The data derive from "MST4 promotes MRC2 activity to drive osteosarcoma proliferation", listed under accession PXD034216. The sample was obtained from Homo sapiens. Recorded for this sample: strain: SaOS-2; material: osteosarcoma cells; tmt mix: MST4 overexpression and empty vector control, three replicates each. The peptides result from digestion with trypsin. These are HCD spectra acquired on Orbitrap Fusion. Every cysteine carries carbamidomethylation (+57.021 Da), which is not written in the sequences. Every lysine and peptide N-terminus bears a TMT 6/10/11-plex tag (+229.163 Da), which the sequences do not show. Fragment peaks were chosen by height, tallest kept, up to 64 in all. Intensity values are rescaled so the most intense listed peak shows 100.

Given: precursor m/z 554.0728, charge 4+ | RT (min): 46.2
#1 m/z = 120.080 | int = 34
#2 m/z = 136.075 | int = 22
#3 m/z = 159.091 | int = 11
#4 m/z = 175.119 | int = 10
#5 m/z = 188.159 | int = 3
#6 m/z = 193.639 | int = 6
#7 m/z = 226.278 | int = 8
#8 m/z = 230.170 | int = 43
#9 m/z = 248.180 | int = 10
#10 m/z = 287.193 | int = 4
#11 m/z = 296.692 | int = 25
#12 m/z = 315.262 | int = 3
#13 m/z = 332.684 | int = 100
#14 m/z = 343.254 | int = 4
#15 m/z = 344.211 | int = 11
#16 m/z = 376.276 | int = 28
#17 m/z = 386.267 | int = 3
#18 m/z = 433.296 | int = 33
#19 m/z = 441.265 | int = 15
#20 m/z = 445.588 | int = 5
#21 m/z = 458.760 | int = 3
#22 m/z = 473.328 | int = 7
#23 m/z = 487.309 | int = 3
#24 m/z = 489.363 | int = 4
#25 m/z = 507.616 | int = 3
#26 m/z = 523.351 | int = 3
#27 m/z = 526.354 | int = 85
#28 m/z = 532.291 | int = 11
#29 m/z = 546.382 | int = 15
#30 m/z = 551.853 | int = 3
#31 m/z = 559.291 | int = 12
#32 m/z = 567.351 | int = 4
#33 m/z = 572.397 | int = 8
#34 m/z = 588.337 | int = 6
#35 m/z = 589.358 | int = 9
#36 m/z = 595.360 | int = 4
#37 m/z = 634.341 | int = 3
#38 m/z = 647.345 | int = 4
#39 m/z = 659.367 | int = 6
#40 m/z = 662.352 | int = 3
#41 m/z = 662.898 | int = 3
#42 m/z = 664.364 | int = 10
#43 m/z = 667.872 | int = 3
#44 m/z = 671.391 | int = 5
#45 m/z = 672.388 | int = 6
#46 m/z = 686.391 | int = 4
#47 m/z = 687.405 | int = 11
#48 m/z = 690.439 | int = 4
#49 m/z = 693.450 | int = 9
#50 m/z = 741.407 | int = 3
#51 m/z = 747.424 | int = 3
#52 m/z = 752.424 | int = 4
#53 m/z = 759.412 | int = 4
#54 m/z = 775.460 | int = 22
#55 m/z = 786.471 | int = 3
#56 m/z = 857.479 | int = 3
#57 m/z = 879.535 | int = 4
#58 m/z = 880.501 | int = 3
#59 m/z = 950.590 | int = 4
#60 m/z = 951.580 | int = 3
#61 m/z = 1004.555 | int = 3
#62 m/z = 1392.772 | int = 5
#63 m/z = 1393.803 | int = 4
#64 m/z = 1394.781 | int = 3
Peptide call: RYDPSKEWFLGK
Assignment confidence: very strong, 99%
Molecular formula: C96[13C]12H164N21[15N]3O25
Calculated mass: 2212.2613 Da
Precursor error: +0.4 ppm
Intensity explained: 52%
Protein match: Beta-1,3-glucosyltransferase (B3GLCT, Q6Y288)
Order not shown by the fragments: Y2-D3, P4-E7
Fragment matches: 120.080 (F immonium), 136.075 (Y immonium), 159.091 (W immonium), 193.639 (b1++), 230.170 (intact tag), 332.684 (b3++), 376.276 (y1), 386.267 (b1), 433.296 (y2), 445.588 (b7+++), 487.309 (int KE), 507.616 (b8+++), 546.382 (y3), 659.367 (b7-NH3++), 664.364 (b3), 667.872 (b7++), 671.391 (int PSKE), 693.450 (y4), 775.460 (y9++), 879.535 (y5)